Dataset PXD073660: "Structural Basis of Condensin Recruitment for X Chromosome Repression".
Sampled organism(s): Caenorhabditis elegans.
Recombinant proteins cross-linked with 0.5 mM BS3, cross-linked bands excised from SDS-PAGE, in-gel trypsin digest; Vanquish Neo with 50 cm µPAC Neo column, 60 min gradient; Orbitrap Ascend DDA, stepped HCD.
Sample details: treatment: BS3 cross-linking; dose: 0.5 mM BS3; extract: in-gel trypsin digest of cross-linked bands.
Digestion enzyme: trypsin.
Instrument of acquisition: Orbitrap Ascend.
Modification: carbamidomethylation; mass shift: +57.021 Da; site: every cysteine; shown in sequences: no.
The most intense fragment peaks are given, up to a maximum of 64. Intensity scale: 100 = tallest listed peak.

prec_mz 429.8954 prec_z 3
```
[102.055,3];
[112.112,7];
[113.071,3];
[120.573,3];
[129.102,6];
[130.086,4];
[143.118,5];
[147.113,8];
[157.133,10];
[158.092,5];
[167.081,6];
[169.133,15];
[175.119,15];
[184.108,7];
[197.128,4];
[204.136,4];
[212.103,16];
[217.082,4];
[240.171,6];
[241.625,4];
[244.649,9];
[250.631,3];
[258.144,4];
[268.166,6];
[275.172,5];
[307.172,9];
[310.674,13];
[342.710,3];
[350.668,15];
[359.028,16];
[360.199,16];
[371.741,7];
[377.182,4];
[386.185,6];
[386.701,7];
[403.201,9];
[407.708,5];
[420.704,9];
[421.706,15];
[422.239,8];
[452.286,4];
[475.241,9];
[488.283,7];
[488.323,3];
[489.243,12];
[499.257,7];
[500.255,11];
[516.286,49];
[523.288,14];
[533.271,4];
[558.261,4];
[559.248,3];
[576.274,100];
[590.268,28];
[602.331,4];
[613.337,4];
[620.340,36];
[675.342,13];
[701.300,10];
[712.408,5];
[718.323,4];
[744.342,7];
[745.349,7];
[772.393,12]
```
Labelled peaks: nothing assigned
Sequence: unidentified